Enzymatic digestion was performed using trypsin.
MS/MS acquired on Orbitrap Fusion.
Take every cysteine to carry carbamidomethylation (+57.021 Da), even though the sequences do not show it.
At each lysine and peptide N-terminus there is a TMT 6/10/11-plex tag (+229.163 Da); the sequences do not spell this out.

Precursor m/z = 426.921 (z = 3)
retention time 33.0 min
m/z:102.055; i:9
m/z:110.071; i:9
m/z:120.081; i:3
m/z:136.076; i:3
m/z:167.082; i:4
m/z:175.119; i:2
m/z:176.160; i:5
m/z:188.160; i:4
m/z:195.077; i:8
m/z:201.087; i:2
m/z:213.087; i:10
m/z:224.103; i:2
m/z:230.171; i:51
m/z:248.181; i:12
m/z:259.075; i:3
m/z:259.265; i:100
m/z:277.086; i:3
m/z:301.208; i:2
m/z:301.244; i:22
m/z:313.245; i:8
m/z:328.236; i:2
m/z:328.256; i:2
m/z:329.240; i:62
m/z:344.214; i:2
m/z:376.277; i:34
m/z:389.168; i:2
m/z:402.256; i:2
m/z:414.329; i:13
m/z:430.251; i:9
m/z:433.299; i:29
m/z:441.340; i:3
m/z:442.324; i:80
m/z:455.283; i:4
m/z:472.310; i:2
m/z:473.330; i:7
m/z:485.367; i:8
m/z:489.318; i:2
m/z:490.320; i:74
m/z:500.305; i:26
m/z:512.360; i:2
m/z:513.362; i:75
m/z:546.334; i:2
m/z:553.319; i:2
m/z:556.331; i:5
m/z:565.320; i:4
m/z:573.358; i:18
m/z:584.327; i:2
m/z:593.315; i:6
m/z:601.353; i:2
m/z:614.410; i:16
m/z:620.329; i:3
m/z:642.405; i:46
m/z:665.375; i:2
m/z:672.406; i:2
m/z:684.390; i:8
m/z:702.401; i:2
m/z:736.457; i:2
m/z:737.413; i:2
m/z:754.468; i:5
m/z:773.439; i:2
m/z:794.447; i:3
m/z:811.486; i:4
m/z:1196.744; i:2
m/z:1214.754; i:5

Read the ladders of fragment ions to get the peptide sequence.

Precursor record: m/z 426.921 | charge 3+ | neutral mass 1277.741 Da.

Take water plus a proton (19.018) as the start and read the y series from the C-terminus:
y1 376.277: +357.259 = K(+229.16)
y2 433.299: +57.022 = G
y3 490.320: +57.021 = G
Last y -> MH+ (whole peptide): 788.43 = an unresolved gap

Take a proton (1.007) as the start and read the b series from the N-terminus:
b1 329.240: +328.233 = V with the terminal +229.16
b2 442.324: +113.084 = L/I
b3 513.362: +71.038 = A
b4 642.405: +129.043 = E

Joining the ladders at b 642.405 and y 490.320: 147.03 = M(+15.99)

matched_peptide = VIAEM[Oxidation]GGK; calculated_mass = 1277.742 Da. Telling L from I takes more than these masses.

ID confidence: near certain, 99%
Assigned peaks:
* 442.324 = b2
* 513.362 = b3
* 490.320 = y3
* 329.240 = b1
* 230.171 = tag ion
* 642.405 = b4
* 376.277 = y1
* 433.299 = y2
* 301.244 = a1
* 573.358 = y4-CH4SO
* 614.410 = a4
* 414.329 = a2
* 102.055 = E immonium
* 485.367 = a3
* 620.329 = y4-NH3
* 259.075 = internal EM[Oxidation]-H2O
* 277.086 = internal EM[Oxidation]
* 472.310 = y3-H2O
* 702.401 = y5-CH4SO
* 201.087 = internal AE
* 773.439 = y6-CH4SO